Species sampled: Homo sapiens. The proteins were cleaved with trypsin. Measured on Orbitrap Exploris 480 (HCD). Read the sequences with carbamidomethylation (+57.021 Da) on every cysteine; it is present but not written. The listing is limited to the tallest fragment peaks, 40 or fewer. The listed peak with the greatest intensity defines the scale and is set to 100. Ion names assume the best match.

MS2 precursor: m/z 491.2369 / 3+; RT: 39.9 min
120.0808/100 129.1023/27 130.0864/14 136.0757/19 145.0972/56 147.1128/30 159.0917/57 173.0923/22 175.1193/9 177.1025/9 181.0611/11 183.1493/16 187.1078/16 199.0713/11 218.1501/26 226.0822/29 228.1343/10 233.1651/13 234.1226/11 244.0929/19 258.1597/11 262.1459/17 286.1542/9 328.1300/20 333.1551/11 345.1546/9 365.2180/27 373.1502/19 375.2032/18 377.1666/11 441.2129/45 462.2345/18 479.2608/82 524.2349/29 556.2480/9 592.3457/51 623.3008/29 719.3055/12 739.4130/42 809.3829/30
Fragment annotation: 175.1193 = y1; 556.2480 = y4; 719.3055 = y5; 183.1493 = a2; 136.0757 = Imm-Y; 159.0917 = Imm-W
Suggested sequence: PIQDIWYHEDR
Probability correct: 45%
Neutral mass: 1470.689 Da